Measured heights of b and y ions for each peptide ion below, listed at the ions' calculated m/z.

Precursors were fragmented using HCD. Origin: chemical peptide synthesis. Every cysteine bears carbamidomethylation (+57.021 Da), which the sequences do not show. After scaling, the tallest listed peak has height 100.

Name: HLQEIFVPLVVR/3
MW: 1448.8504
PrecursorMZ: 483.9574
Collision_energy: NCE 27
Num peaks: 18
175.119 4 y(1)
251.150 2 b(2)
274.187 1 y(2)
292.200 49 y(5)^2
311.171 4 b(5)^2
341.734 2 y(6)^2
373.256 10 y(3)
379.209 3 b(3)
384.706 2 b(6)^2
486.340 11 y(4)
508.251 13 b(4)
583.393 100 y(5)
621.336 36 b(5)
638.377 5 b(11)^2
682.461 4 y(6)
768.404 48 b(6)
829.529 6 y(7)
867.472 11 b(7)

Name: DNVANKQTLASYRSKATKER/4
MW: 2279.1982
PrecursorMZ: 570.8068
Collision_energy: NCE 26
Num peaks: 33
175.119 3 y(1)
230.077 47 b(2)
267.156 3 y(4)^2
302.674 4 y(5)^2
329.146 15 b(3)
385.693 3 b(7)^2
400.183 2 b(4)
409.226 2 y(10)^3
432.257 2 y(3)
432.905 5 y(11)^3
436.217 11 b(8)^2
470.600 7 y(12)^3
492.759 3 b(9)^2
504.283 7 y(13)^3
528.278 2 b(10)^2
546.969 4 y(14)^3
569.820 15 y(9)^2
583.308 2 b(16)^3
589.667 10 y(15)^3
604.341 4 y(5)
613.336 45 y(10)^2
627.682 28 y(16)^3
648.855 94 y(11)^2
651.361 100 y(17)^3
684.383 54 y(18)^3
702.703 2 b(19)^3
705.397 23 y(12)^2
755.920 21 y(13)^2
770.379 3 b(7)
819.950 5 y(14)^2
838.939 3 b(15)^2
871.427 11 b(8)
883.997 2 y(15)^2

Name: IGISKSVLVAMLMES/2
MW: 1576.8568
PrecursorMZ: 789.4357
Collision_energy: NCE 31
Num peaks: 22
106.050 3 y(1)
171.113 5 b(2)
235.092 18 y(2)
284.197 6 b(3)
366.133 26 y(3)
371.229 4 b(4)
449.292 19 b(9)^2
479.217 8 y(4)
484.811 100 b(10)^2
499.324 7 b(5)
550.331 49 b(11)^2
586.356 6 b(6)
606.873 14 b(12)^2
610.258 4 y(5)
681.295 3 y(6)
685.424 16 b(7)
798.508 21 b(8)
897.577 38 b(9)
968.614 83 b(10)
1099.654 81 b(11)
1212.738 29 b(12)
1343.779 5 b(13)

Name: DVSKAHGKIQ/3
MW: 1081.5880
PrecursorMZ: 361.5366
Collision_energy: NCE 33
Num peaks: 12
147.076 68 y(1)
215.103 14 b(2)
260.160 23 y(2)
291.672 28 y(5)^2
327.190 27 y(6)^2
388.255 9 y(3)
391.238 24 y(7)^2
434.754 100 y(8)^2
445.277 45 y(4)
484.288 5 y(9)^2
582.336 44 y(5)
653.373 34 y(6)

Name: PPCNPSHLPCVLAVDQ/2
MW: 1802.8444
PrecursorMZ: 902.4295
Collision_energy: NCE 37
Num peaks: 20
147.076 15 y(1)
195.113 1 b(2)
262.103 25 y(2)
355.143 4 b(3)
361.172 3 y(3)
432.209 1 y(4)
452.211 30 b(8)^2
469.186 25 b(4)
500.737 11 b(9)^2
566.239 3 b(5)
580.752 79 b(10)^2
630.287 44 b(11)^2
653.271 10 b(6)
686.829 21 b(12)^2
722.347 6 b(13)^2
790.330 50 b(7)
903.414 100 b(8)
1160.498 1 b(10)
1259.566 4 b(11)
1372.650 1 b(12)

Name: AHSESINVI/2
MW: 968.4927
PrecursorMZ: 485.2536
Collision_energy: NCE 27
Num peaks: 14
132.102 25 y(1)
209.103 6 b(2)
231.170 12 y(2)
256.609 1 b(5)^2
296.135 2 b(3)
313.151 4 b(6)^2
345.213 1 y(3)
370.172 8 b(7)^2
419.706 5 b(8)^2
425.178 5 b(4)
512.210 20 b(5)
625.294 21 b(6)
739.337 100 b(7)
838.405 27 b(8)

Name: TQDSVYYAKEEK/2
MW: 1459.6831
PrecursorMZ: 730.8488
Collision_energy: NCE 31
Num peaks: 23
147.113 11 y(1)
230.114 78 b(2)
276.155 13 y(2)
345.140 36 b(3)
405.198 12 y(3)
432.173 19 b(4)
465.732 2 y(7)^2
531.241 7 b(5)
533.293 24 y(4)
558.782 3 y(9)^2
604.330 34 y(5)
616.296 9 y(10)^2
680.325 10 y(11)^2
694.304 4 b(6)
767.393 42 y(6)
857.368 1 b(7)
928.405 2 b(8)
930.457 97 y(7)
1029.525 24 y(8)
1116.557 39 y(9)
1185.542 7 b(10)
1231.584 100 y(10)
1314.585 5 b(11)

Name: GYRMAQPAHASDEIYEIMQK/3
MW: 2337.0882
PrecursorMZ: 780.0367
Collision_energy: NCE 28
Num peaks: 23
136.075 27 imm(Y)
147.113 43 y(1)
275.171 10 y(2)
406.205 29 y(6)^2
406.212 29 y(3)
506.743 75 b(9)^2
519.296 22 y(4)
542.261 35 b(10)^2
585.777 26 b(11)^2
643.291 42 b(12)^2
707.329 46 b(6)
707.812 37 b(13)^2
732.345 45 y(12)^2
764.354 48 b(14)^2
845.886 27 b(15)^2
875.419 67 b(8)
910.407 100 b(16)^2
924.486 11 y(7)
966.949 50 b(17)^2
1012.478 14 b(9)
1053.529 13 y(8)
1255.588 39 y(10)
1326.625 32 y(11)

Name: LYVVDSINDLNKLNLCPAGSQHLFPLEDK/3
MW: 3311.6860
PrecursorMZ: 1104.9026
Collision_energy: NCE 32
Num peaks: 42
147.113 4 y(1)
262.140 12 y(2)
277.155 100 b(2)
376.223 41 b(3)
391.182 7 y(3)
475.292 5 b(4)
499.769 2 y(8)^2
504.266 4 y(4)
590.318 4 b(5)
601.319 57 y(5)
607.314 1 y(10)^2
635.825 2 y(11)^2
671.344 2 y(12)^2
677.350 4 b(6)
719.870 13 y(13)^2
748.388 22 y(6)
790.435 2 b(7)
799.885 4 y(14)^2
801.430 2 b(14)^2
857.972 1 b(15)^2
861.472 7 y(7)
998.531 7 y(8)
1019.504 2 b(9)
1034.038 2 y(18)^2
1091.060 1 y(19)^2
1126.589 1 y(9)
1132.589 1 b(10)
1147.602 1 y(20)^2
1205.115 2 y(21)^2
1213.621 3 y(10)
1226.618 3 b(22)^2
1262.137 3 y(22)^2
1270.643 7 y(11)
1341.680 3 y(12)
1356.694 1 b(24)^2
1362.195 2 y(24)^2
1419.708 2 y(25)^2
1438.733 22 y(13)
1469.242 2 y(26)^2
1598.763 6 y(14)
1711.847 2 y(15)
1825.890 2 y(16)